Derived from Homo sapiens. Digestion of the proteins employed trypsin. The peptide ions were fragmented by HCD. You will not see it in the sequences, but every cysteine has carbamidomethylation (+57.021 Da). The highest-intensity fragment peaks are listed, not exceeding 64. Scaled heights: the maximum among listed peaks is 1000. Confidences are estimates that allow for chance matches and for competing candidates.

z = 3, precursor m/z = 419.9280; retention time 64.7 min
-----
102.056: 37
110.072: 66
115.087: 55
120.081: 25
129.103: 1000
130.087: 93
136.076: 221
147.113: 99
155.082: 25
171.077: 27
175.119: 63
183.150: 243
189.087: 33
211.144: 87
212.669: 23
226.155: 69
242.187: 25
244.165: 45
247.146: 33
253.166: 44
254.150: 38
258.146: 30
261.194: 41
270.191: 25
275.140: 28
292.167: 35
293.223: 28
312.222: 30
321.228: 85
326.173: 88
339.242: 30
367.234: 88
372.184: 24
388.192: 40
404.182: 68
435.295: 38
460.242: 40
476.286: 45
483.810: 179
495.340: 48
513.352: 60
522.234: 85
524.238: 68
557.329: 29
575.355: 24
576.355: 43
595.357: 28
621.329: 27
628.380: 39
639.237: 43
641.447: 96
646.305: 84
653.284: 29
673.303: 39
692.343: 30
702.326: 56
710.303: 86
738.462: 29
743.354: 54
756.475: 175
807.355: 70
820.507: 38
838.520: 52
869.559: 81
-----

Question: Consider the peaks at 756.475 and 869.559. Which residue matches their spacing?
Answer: The gap amounts to 113.084; the matching residue is leucine or isoleucine (L/I) at residue mass 113.084.

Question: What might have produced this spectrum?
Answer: YKPLDLRPKK
ID confidence: 90%
Alternatives: KYKPLDLRPK, 10%
The fragments do not clearly separate these candidates.

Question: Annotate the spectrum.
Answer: [(129.103, "y1-H2O"), (136.076, "Y immonium"), (483.810, "y8 2+"), (756.475, "y6"), (147.113, "y1"), (641.447, "y5"), (130.087, "y1-NH3"), (326.173, "internal-PLD"), (321.228, "y5 2+"), (869.559, "y7"), (495.340, "internal-LRPK"), (292.167, "b2"), (339.242, "internal-KPL"), (738.462, "y6-H2O"), (595.357, "internal-PLDLR"), (275.140, "b2-NH3")]

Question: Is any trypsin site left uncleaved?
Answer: 1 in total, after K9.